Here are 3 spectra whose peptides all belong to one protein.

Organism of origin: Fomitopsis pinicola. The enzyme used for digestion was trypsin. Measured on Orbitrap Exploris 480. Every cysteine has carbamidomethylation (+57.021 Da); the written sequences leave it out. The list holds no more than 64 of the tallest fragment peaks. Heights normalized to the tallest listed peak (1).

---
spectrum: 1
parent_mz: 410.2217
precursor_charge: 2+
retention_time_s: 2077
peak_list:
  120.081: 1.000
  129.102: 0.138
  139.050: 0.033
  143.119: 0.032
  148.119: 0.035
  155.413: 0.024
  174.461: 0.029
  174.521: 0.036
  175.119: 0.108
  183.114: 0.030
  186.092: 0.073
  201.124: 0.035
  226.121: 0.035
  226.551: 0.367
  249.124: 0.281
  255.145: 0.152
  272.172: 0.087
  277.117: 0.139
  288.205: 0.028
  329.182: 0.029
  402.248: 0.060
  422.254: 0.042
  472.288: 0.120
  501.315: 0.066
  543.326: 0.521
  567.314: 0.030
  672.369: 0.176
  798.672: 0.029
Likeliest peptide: FEASLPR (confidence 99%)
Explained peaks:
175.119 y1
272.172 y2
472.288 y4
543.326 y5
672.369 y6
277.117 b2
255.145 y2-NH3
249.124 a2
183.114 internal-SL-H2O
201.124 internal-SL
120.081 Imm-F

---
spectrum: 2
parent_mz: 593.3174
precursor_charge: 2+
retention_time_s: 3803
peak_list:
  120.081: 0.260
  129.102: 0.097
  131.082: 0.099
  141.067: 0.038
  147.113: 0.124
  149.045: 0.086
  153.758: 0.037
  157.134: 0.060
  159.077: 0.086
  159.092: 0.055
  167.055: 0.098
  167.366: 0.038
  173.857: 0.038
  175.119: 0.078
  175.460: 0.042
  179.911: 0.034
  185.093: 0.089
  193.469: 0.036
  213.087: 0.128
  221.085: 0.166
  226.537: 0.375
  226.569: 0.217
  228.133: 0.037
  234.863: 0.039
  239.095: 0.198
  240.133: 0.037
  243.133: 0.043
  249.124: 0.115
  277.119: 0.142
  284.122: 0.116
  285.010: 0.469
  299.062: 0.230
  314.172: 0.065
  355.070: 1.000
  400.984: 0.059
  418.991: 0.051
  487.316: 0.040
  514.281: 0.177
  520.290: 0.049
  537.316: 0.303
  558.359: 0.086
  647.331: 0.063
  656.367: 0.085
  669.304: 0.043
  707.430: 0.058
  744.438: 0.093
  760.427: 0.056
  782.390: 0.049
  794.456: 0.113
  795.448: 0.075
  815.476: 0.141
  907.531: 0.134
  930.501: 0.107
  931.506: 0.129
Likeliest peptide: ASPDAWAQLVK (confidence 99%)
Explained peaks:
147.113 y1
558.359 y5
744.438 y6
815.476 y7
930.501 y8
514.281 y9^2
159.077 b2
129.102 y1-H2O
141.067 b2-H2O
131.082 a2
228.133 a3
159.092 Imm-W

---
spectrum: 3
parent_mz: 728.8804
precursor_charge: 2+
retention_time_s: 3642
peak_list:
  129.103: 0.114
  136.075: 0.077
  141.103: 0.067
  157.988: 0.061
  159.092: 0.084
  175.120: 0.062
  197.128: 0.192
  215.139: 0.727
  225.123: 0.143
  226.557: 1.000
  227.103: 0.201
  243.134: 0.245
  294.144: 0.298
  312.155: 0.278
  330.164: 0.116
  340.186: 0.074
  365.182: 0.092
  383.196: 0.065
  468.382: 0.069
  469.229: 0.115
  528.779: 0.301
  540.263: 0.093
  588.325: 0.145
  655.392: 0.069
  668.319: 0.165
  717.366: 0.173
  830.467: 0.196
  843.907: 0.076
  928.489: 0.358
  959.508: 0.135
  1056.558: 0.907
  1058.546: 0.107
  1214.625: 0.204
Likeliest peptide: ELSAPELEAQIEK (confidence 99%)
Explained peaks:
588.325 y5
717.366 y6
830.467 y7
959.508 y8
1056.558 y9
528.779 y9^2
1214.625 y11
243.134 b2
330.164 b3
129.103 y1-H2O
225.123 b2-H2O
312.155 b3-H2O
383.196 b4-H2O
215.139 a2
227.103 internal-PE
340.186 internal-PEL
469.229 internal-PELE
540.263 internal-PELEA

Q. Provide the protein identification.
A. Carnitine O-acetyltransferase, mitochondrial (FOMPIDRAFT_1025351, S8DZF3, Fomitopsis schrenkii).

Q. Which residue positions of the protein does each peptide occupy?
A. FEASLPR (33-39), ELSAPELEAQIEK (222-234), ASPDAWAQLVK (419-429).

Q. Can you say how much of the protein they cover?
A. Of 623 residues, they cover 31 (5%).